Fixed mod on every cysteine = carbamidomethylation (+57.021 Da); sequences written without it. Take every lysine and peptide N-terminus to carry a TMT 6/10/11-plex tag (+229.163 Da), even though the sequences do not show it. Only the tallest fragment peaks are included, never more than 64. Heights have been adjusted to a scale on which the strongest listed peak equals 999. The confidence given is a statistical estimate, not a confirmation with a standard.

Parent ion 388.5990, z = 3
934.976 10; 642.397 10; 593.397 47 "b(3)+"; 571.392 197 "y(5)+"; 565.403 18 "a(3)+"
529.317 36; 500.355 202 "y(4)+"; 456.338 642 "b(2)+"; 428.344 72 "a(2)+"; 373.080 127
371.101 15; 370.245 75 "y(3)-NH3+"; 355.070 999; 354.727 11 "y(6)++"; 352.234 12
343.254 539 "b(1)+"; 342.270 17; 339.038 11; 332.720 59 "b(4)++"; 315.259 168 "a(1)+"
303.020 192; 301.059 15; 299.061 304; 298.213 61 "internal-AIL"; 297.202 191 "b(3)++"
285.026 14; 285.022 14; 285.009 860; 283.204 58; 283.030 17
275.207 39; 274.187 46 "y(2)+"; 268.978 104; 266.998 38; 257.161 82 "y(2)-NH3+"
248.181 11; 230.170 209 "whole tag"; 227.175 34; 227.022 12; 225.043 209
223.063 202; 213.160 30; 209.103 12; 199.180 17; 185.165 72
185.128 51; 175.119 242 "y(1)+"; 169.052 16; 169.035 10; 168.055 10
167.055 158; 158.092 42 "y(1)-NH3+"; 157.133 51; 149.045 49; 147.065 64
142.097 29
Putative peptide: LIHAILVR
Assignment confidence: confident
Modifications: only the fixed ones
Molecular formula: C52[13C]4H99N14[15N]O11
Monoisotopic mass: 1162.7753 Da
Precursor error: -0.1 ppm
Matched intensity: 42%
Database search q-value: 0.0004

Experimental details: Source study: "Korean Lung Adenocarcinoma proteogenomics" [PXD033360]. The analysed material came from Homo sapiens. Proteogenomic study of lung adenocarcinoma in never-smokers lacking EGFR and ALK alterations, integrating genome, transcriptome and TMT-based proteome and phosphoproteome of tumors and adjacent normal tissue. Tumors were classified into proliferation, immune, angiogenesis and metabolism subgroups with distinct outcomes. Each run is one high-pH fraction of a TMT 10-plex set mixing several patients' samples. Conditions of this sample: material: lung tissue; clinical group: never-smoker lung adenocarcinoma without EGFR or ALK alteration; extract: tryptic peptides, high-pH reversed-phase fraction, global proteome; fraction: 8. Proteins were subjected to digestion with trypsin. These are HCD spectra acquired on Q Exactive.